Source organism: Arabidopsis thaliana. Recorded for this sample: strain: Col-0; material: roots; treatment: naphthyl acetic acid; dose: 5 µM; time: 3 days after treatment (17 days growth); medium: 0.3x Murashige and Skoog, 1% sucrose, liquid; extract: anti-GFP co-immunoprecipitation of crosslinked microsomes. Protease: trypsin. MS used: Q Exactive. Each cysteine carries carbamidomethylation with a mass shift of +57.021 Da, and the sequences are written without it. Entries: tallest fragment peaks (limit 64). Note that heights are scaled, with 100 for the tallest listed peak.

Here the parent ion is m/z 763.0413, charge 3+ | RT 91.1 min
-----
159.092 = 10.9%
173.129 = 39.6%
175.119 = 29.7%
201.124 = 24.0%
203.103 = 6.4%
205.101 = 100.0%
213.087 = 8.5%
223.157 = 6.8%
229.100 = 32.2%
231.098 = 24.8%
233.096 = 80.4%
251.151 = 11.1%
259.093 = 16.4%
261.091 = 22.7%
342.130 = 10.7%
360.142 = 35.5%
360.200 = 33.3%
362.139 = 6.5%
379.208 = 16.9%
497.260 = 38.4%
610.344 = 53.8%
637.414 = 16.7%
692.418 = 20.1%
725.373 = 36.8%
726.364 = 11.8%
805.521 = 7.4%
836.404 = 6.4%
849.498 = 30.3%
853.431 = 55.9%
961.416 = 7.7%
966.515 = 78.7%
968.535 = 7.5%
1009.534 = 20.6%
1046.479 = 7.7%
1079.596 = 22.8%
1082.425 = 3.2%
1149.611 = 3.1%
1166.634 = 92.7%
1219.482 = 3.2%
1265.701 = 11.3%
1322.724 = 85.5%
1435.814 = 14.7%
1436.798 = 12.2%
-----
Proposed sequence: TMMETEEIGVSILQDLHGQR (0.99)
Monoisotopic mass: 2286.0984 Da
Neutral mass: 2286.102 Da
Fragment assignments: [(173.129, "int. SI-CO"), (175.119, "y1"), (201.124, "int. SI"), (203.103, "int. ET-CO"), (205.101, "a2"), (213.087, "int. ET-H2O"), (223.157, "int. LH-CO"), (231.098, "int. ET"), (233.096, "b2"), (251.151, "int. LH"), (259.093, "int. EE"), (261.091, "int. ME"), (342.130, "int. ETE-H2O"), (360.142, "int. ETE"), (360.200, "y3"), (362.139, "int. MET"), (497.260, "y4"), (610.344, "y5"), (725.373, "y6"), (836.404, "y7-NH3"), (853.431, "y7"), (966.515, "y8"), (1079.596, "y9"), (1149.611, "y10-NH3"), (1166.634, "y10"), (1265.701, "y11"), (1322.724, "y12"), (1435.814, "y13")]